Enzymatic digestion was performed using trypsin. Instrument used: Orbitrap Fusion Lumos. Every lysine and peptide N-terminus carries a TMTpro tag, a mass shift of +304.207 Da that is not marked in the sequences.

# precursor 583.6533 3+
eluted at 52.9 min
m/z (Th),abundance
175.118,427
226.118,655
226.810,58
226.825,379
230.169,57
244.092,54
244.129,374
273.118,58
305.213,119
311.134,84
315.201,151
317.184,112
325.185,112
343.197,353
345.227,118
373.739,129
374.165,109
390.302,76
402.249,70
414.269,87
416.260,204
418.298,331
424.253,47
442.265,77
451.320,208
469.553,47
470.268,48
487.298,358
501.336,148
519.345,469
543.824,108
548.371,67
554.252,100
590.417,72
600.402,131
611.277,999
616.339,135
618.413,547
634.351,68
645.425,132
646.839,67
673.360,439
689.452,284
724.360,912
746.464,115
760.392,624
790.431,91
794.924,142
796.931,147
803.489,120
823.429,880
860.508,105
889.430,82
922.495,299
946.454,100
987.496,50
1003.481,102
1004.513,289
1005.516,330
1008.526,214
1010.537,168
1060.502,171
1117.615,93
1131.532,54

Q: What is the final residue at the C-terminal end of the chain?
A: R, that is, arginine.

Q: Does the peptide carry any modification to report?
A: Yes, deamidation on Q11.

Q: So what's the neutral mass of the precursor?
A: Neutral mass = 3 × (m/z − 1.00728) = 1747.938 Da.

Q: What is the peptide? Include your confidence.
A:
1. ITVAGGGESGQ(deam)AGAIR (confidence 99%)

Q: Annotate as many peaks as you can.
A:
760.392: y8+
618.413: b3+
519.345: b2+
673.360: y7+
175.118: y1+
487.298: y5+
418.298: b1+
689.452: b4+
416.260: y4+
1060.502: y12+
501.336: b2-H2O+
616.339: y6+
600.402: b3-H2O+
803.489: b6+
305.213: whole tag
746.464: b5+
860.508: b7+
1003.481: y11+
946.454: y10+
889.430: y9+
390.302: a1+
590.417: a3+
1131.532: y13+
244.092: int. GGE
470.268: y5-NH3+

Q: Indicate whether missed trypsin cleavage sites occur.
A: The peptide contains none.

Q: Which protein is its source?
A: Small ribosomal subunit protein uS9 (rpsI, Q6MQH4), residues 67 to 82.